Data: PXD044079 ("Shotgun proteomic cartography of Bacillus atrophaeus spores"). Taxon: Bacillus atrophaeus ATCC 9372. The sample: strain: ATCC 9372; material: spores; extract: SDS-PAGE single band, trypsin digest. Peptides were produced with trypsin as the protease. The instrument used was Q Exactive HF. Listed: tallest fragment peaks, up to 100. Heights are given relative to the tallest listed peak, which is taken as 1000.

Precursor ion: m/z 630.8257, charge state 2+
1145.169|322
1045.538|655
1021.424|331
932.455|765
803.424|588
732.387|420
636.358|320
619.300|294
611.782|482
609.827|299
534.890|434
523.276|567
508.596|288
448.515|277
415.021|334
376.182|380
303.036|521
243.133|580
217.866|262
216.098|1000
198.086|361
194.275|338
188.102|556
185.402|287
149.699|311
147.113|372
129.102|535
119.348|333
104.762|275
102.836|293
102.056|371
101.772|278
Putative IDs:
1) NTLEAIKDNDK [99%]
Calculated monoisotopic mass: 1259.6357 Da
Precursor error: +0.9 ppm
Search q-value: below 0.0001
Measured neutral mass: 1259.637 Da
What each peak is: 102.06 -> E immonium, 129.10 -> y1-H2O+, 147.11 -> y1+, 188.10 -> a2+, 198.09 -> b2-H2O+, 216.10 -> b2+, 243.13 -> internal LE, 376.18 -> y3+, 523.28 -> y9++, 619.30 -> y5+, 732.39 -> y6+, 803.42 -> y7+, 932.46 -> y8+, 1045.54 -> y9+